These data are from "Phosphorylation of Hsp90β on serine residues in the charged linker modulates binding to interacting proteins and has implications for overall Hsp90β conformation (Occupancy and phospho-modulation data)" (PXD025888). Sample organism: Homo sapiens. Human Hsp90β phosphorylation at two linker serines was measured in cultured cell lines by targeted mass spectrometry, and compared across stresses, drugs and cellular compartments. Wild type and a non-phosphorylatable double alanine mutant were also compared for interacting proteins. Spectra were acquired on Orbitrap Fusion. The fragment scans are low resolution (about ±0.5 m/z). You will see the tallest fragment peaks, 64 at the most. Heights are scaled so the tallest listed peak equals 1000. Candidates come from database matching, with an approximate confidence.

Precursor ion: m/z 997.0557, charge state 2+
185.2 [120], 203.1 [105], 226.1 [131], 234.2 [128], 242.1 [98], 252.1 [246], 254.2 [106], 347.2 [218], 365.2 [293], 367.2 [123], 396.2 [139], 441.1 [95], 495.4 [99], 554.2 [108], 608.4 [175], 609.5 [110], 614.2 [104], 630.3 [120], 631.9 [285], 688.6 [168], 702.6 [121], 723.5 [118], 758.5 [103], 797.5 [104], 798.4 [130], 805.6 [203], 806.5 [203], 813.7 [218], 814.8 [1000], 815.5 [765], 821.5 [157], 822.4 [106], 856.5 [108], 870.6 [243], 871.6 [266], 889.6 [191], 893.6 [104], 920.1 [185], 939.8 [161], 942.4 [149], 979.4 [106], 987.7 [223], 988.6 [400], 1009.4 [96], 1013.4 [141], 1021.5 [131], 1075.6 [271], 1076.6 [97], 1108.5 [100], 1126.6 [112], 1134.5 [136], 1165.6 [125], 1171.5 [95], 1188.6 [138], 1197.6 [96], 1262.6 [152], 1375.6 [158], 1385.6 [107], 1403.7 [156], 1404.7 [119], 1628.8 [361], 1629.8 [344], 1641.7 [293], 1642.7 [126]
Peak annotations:
m/z 254.2: y2
m/z 367.2: y3
m/z 495.4: y4
m/z 608.4: y5
m/z 723.5: y6
m/z 1075.6: y9
m/z 1188.6: y10
m/z 1403.7: y12
m/z 702.6: y12(2+)
m/z 1628.8: y14
m/z 814.8: y14(2+)
m/z 871.6: y15(2+)
m/z 939.8: y16(2+)
m/z 252.1: b2
m/z 365.2: b3
m/z 1385.6: b12
m/z 870.6: b15(2+)
m/z 920.1: b16(2+)
m/z 234.2: b2-H2O
m/z 347.2: b3-H2O
m/z 1076.6: y9 M+1
m/z 1404.7: y12 M+1
m/z 1629.8: y14 M+1
Peptide: DK(+8)LPQSQLSHQDLQLVK(+8)
Reliability: 99%
Calculated monoisotopic mass: 1992.0975 Da
Precursor error: -0.3 ppm
Explained intensity: 43%
From protein: Ribosomal protein S6 kinase alpha-1 (RPS6KA1, Q15418)
Protein positions: 679-695
Species: Homo sapiens
Neutral mass: 1992.097 Da
Order taken from the database: P4-Q5, S6-Q7, S9-Q11